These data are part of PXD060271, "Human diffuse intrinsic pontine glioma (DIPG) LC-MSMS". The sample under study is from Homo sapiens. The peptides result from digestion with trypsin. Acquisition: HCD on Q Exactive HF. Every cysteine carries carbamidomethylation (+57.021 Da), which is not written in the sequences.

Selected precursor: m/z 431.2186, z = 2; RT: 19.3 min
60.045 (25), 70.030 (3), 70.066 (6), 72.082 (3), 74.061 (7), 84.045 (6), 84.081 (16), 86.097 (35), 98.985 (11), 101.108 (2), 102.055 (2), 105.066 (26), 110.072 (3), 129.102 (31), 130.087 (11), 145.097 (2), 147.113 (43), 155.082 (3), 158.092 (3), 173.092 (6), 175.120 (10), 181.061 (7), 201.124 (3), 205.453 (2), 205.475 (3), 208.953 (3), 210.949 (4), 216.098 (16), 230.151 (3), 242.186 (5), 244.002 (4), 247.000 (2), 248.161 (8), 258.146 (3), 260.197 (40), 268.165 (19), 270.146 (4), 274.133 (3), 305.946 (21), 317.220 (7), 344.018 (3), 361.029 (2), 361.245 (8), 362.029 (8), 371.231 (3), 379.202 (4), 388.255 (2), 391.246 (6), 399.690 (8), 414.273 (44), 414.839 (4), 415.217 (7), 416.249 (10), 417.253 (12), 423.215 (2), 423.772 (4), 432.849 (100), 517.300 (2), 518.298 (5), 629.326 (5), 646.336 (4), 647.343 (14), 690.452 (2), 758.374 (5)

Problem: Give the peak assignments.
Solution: 147.113 y(1) +K, 248.161 y(2) +T, 416.249 y(4) +PA, 517.300 y(5) +T, 646.336 y(6) +E, 216.098 b(2) +SQ, 129.102 y(1)-H2O, 130.087 y(1)-NH3, 230.151 y(2)-H2O, 60.045 a(1), 70.066 immonium P, 74.061 immonium T, 84.045 immonium E-H2O, 84.081 immonium K-NH3, 101.108 immonium K, 102.055 immonium E

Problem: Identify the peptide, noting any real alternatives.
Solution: SQETPATK (confidence 98%)

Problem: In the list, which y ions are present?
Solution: y1, y2, y4, y5 and y6.

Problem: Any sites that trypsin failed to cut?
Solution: The peptide contains none.